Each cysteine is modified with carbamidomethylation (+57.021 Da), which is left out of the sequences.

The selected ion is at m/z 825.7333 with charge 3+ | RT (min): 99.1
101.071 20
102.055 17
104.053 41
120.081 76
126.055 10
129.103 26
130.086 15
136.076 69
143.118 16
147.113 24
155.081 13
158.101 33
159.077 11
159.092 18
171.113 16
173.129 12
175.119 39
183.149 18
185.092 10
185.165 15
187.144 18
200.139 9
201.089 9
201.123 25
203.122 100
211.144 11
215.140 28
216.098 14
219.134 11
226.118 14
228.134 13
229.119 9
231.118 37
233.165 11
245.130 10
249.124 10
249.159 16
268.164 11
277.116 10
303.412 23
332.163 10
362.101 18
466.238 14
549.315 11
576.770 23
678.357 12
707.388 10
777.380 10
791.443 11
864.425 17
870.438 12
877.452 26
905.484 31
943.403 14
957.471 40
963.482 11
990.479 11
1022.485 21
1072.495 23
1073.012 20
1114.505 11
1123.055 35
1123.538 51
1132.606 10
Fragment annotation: nothing assigned
Interpretation: unassigned

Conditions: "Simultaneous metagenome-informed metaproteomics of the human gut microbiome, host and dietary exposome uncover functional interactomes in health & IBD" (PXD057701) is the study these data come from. Organisms in this study: Homo sapiens and Mus musculus. Enzyme used for proteolysis: trypsin. Which fragmentation method? HCD.